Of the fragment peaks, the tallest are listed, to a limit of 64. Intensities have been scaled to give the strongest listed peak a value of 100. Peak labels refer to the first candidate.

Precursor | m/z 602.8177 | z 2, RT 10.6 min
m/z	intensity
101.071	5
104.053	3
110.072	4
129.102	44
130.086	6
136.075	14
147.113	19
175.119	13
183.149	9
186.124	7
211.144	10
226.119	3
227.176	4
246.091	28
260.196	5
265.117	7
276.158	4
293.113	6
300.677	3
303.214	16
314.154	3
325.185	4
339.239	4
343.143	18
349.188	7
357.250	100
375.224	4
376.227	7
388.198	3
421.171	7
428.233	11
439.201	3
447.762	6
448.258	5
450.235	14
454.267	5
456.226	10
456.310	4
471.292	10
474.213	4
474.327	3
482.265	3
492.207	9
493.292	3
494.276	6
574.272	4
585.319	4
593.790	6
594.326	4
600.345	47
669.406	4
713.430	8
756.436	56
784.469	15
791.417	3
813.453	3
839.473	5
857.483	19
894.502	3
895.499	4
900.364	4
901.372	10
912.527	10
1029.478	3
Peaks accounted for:
  175.119 y1
  303.214 y2
  600.345 y5
  300.677 y5++
  713.430 y6
  784.469 y7
  912.527 y8
  293.113 b2
  421.171 b3
  492.207 b4
  895.499 y8-NH3
  447.762 y8-H2O++
  448.258 y8-NH3++
  265.117 a2
  101.071 immonium Q
  136.075 immonium Y
Sequences that fit: {"YEQAIPAEKR": "very high, 99%"}
Chemical formula: C53H85N15O17; Monoisotopic mass: 1203.6248 Da; Bond coverage: 6 of 9; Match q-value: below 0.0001; Protein match: Phosphoglucomutase/phosphomannomutase alpha/beta/alpha domain I (Amuc_0155, B2ULV5); Position in protein: 440-449; Protein's organism: Akkermansia muciniphila; Neutral mass: 1203.621 Da; Order not shown by the fragments: Y1-E2, P6-E8

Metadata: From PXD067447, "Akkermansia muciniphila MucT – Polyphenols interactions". The sample was taken from Akkermansia muciniphila ATCC BAA-835. Recorded for this sample: strain: MucT (ATCC BAA-835); material: cells; medium: basal medium; treatment: vehicle control; time: 21 h. Peptides were produced with trypsin as the protease. Acquisition details: instrument Orbitrap Exploris 480, fragmentation HCD.